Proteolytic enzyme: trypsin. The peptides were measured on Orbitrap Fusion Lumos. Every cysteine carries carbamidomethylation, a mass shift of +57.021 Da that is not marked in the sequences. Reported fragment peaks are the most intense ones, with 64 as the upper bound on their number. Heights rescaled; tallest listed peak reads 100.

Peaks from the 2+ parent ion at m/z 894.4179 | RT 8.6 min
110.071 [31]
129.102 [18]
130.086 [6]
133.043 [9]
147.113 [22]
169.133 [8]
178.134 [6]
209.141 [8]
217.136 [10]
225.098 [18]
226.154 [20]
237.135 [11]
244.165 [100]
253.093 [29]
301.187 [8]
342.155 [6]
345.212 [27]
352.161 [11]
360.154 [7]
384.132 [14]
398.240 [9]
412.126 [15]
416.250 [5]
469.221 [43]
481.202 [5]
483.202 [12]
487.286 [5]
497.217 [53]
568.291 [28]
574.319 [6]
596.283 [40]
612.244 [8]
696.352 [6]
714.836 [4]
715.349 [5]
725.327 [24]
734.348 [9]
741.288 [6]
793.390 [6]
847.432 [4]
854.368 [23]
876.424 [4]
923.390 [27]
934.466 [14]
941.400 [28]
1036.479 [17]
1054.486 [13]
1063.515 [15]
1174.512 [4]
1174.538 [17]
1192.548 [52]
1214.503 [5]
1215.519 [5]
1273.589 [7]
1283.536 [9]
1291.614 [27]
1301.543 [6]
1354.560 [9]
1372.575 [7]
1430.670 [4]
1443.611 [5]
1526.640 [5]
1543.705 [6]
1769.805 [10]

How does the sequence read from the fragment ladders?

The precursor has m/z 894.4179 and charge 2+, which gives a neutral mass of 1786.821 Da.

Starting from water plus a proton (19.018), the y series reads from the C-terminus:
y1 147.113: +128.095 = K
y2 244.165: +97.052 = P
y3 345.212: +101.047 = T
y4 416.250: +71.038 = A
y5 487.286: +71.036 = A
y6 574.319: +87.033 = S
y7 734.348: +160.029 = C(+57.02)
y8 847.432: +113.084 = L/I
y9 934.466: +87.034 = S
y10 1063.515: +129.049 = E
y11 1192.548: +129.033 = E
y12 1291.614: +99.066 = V
y14 1543.705: +252.091 = a gap that may be D + H (this step gives no order)
Going from the last y ion to the whole peptide (MH+): 244.12 = a gap that may be F + P, or L/I + M (this step gives no order)

Stepping through the b ions from the N-terminus, beginning from a proton (1.007):
b? 360.154: +359.147 = an unread stretch
b? 497.217: +137.063 = H
b? 596.283: +99.066 = V
b? 725.327: +129.044 = E
b? 854.368: +129.041 = E
b? 941.400: +87.032 = S
b? 1054.486: +113.086 = L/I
b? 1214.503: +160.017 = C(+57.02)
b? 1301.543: +87.040 = S
b? 1372.575: +71.032 = A
b? 1443.611: +71.036 = A
Spacing between the final b ion and MH+ minus water: 326.21 = an unread stretch

From b 360.154, y 1543.705 and the neutral mass: 115.02 = D

These steps get as far as [244.12 Da]DHVEESLCSAATPK, leaving the gaps open. Any L could be I.

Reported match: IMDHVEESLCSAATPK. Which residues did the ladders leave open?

IM weighs 244.125, for the gap of 244.12.
Its calculated mass is 1786.823 Da, and the precursor gives 1786.821.

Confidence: almost certain
Peak assignments: 244.165 y2 | 497.217 b4 | 1192.548 y11 | 469.221 a4 | 596.283 b5 | 110.071 immonium H | 253.093 DH internal | 941.400 b8 | 568.291 a5 | 1291.614 y12 | 923.390 b8-18 | 345.212 y3 | 725.327 b6 | 854.368 b7 | 147.113 y1 | 226.154 y2-18 | 225.098 DH-28 internal | 129.102 y1-18 | 1174.538 y11-18 | 1036.479 b9-18 | 1063.515 y10 | 384.132 MDH internal | 934.466 y9 | 1054.486 b9 | 483.202 MDHV internal | 237.135 HV internal | 352.161 DHV internal | 217.136 a2 | 133.043 immonium C(cam) | 734.348 y7 | 1354.560 b12-18 | 1283.536 b11-18 | 398.240 y4-18 | 209.141 HV-28 internal | 1372.575 b12 | 360.154 b3 | 1543.705 y14 | 130.086 y1-17 | 1301.543 b11 | 574.319 y6 | 1526.640 b14-18 | 487.286 y5 | 1214.503 b10 | 416.250 y4 | 481.202 DHVE internal | 1443.611 b13 | 847.432 y8 | 714.836 y13^2